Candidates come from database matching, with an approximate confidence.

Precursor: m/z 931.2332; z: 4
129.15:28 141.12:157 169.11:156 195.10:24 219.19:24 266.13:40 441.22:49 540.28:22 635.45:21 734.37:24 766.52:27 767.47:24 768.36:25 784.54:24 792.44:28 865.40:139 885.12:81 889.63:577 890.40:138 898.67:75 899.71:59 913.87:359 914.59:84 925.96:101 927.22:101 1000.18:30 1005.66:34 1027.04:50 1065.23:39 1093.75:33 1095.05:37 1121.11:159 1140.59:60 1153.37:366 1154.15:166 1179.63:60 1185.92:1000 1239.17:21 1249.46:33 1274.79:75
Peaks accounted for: 441.22 y3 | 540.28 y4 | 1140.59 y10 | 1249.46 y22²⁺ | 1153.37 y32³⁺ | 169.11 b2 | 266.13 b3 | 129.15 y1-H2O | 635.45 y5-H2O | 141.12 a2
Candidate: APPPPGKPAAQNVHSEQKLPHDATLGSQQSLVYMK [uncertain]

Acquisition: The sample derives from Mus musculus. Experimental condition: strain: TX1072 female embryonic stem cell line or derived clone; material: embryonic stem cell nuclear extract; extract: anti-FLAG immunoprecipitation, on-bead digest. Digestion was done with trypsin. Spectra were recorded on Orbitrap Fusion using HCD fragmentation. Low-resolution MS/MS; allow 0.5 m/z on fragment masses.